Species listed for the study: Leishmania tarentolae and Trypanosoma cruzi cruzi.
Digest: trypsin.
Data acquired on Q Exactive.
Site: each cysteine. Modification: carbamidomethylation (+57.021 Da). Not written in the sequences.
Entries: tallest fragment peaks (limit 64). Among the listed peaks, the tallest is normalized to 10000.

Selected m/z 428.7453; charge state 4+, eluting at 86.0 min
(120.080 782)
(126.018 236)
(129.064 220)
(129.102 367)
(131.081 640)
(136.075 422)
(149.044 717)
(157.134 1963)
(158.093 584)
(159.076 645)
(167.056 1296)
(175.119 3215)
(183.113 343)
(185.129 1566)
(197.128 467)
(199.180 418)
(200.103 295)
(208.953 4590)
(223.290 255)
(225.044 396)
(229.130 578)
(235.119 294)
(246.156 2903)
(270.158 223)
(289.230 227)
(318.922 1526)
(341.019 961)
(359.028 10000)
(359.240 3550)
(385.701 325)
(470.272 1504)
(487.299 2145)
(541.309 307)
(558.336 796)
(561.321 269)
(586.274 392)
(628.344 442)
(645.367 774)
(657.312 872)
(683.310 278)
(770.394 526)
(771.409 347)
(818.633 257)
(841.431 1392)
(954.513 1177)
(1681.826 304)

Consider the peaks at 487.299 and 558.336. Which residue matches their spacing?
Spacing 71.037 -> alanine (A), residue mass 71.037.

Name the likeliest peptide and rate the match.
LAPHHVDALLSAQIAR
Conf.: very strong

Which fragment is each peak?
y3 359.240, y1 175.119, y2 246.156, y4 487.299, a2 157.134, b2 185.129, y4-NH3 470.272, b8 841.431, b9 954.513, internal PHHVDA 657.312, y5 558.336, y6 645.367, internal SA 159.076, internal SA-CO 131.081, y1-NH3 158.093, y2-NH3 229.130, b7 770.394, y6-NH3 628.344, internal PHHVD 586.274, b7++ 385.701, y5-NH3 541.309, internal AQ 200.103, internal PH 235.119

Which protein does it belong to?
Uncharacterized protein (LtaPh_1504100, A0A640KC04, Leishmania tarentolae), residues 179 to 194.

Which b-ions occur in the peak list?
b2, b7, b8 and b9.

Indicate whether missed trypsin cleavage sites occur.
Missed cleavages: none.

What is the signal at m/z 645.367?
What appears at m/z 645.367 is y6, namely the last 6 residues (SAQIAR), charge 1+.